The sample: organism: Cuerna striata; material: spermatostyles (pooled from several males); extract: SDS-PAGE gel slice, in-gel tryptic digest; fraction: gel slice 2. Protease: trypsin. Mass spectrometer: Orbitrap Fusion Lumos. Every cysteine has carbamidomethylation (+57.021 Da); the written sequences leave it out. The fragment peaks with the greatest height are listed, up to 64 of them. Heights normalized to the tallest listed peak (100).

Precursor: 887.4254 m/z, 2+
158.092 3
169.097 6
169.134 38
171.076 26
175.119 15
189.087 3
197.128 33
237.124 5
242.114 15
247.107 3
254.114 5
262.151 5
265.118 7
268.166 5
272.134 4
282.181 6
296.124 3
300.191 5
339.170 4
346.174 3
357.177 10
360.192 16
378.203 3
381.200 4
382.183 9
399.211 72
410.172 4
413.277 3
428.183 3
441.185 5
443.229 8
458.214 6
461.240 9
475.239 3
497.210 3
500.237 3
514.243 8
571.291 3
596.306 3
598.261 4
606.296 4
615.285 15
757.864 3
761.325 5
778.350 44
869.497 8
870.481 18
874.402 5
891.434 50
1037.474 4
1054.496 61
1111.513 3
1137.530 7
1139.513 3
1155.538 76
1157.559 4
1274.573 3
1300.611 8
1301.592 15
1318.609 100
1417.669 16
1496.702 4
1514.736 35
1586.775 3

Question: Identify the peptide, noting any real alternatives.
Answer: STAPVYTYLYTDHSR, secure

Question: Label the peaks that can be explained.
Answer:
158.092: y1-NH3+
169.097: internal AP
169.134: internal PV-CO
171.076: b2-H2O+
175.119: y1+
189.087: b2+
197.128: internal PV
237.124: internal YT-CO
242.114: b3-H2O+
247.107: internal YT-H2O
262.151: y2+
265.118: internal YT
268.166: internal APV
339.170: b4-H2O+
357.177: b4+
360.192: internal PVY
378.203: internal TYL
381.200: y3-H2O+
382.183: y3-NH3+
399.211: y3+
410.172: internal YTY-H2O
428.183: internal YTY
461.240: internal PVYT
497.210: y4-NH3+
514.243: y4+
598.261: y5-NH3+
615.285: y5+
757.864: y12++
761.325: y6-NH3+
778.350: y6+
874.402: y7-NH3+
891.434: y7+
1037.474: y8-NH3+
1054.496: y8+
1137.530: y9-H2O+
1155.538: y9+
1300.611: y10-H2O+
1301.592: y10-NH3+
1318.609: y10+
1417.669: y11+
1496.702: y12-H2O+
1514.736: y12+

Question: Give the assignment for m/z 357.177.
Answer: m/z: 357.177 | Ion: b4+ | Description: the first 4 residues (STAP), charge 1+